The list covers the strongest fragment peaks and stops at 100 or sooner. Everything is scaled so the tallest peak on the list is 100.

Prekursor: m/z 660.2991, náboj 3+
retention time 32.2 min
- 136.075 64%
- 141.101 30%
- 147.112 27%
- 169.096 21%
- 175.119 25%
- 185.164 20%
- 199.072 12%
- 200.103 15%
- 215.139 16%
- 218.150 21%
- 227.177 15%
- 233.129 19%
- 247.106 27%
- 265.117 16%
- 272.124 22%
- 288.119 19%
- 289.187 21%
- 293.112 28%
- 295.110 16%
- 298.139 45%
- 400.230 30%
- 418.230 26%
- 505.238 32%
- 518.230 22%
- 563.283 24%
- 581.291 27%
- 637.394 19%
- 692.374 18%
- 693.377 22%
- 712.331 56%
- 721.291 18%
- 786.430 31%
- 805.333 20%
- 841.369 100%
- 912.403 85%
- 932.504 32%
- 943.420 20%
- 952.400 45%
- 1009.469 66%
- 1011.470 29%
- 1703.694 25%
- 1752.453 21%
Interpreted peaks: 147.112 y1 | 218.150 y2 | 289.187 y3 | 418.230 y4 | 581.291 y5 | 712.331 y6 | 841.369 y7 | 912.403 y8 | 1009.469 y9 | 505.238 y9^2 | 293.112 b2 | 563.283 y5-H2O | 518.230 b4-H2O | 805.333 b7-H2O | 952.400 b8-H2O | 265.117 a2 | 141.101 internal-PA-CO | 169.096 internal-PA | 272.124 internal-EAA | 288.119 internal-TGE | 295.110 internal-MY | 298.139 internal-PAE | 136.075 immonium Y
Potential peptides: {"EYDKTGEFPAEMYEAAK": "near certain"}
PTMs: none; Error: +4.5 ppm; Share of listed intensity explained: 67%; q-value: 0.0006; Organism: Pseudoramibacter alactolyticus; Observed mass: 1977.875 Da

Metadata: Organisms in this study: Anaerostipes caccae and Pseudoramibacter alactolyticus. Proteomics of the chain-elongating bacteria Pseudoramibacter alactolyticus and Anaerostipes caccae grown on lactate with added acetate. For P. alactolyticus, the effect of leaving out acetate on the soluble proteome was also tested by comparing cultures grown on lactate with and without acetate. Sample details: material: cells; time: mid-exponential phase. Digestion enzyme: trypsin. Which instrument and fragmentation? Q Exactive and HCD.